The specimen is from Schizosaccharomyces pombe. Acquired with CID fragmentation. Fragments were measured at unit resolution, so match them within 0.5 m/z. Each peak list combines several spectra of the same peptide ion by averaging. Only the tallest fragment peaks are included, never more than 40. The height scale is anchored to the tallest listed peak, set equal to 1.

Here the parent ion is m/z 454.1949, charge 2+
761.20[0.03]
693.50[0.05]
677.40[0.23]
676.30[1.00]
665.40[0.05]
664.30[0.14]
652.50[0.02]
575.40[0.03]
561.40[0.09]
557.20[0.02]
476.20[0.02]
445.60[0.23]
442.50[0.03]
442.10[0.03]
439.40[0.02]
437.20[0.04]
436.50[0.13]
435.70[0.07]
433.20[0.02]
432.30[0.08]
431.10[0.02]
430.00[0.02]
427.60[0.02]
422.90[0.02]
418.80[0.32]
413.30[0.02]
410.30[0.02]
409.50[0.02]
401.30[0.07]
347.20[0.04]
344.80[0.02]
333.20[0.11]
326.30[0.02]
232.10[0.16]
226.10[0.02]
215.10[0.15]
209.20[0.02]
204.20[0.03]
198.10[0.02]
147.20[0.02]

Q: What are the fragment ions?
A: y1 (147.20), a2 (204.20), b2-NH3 (215.10), b2 (232.10), y3 (333.20), b3 (347.20), y7 2+ (418.80), y4 (432.30), y4 isotope (433.20), b4 (476.20), b5-H2O (557.20), y5 (561.40), b5 (575.40), y6 (676.30), y6 isotope (677.40), b7 (761.20)

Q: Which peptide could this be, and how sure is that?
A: AC(+57.02)DEVGEK (0.99)

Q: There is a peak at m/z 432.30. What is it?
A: You are looking at y4 at m/z 432.30, which corresponds to the last 4 residues (VGEK), charge 1+.

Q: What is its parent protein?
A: Serine palmitoyltransferase 2 (lcb2, Q09925), residues 546 to 553.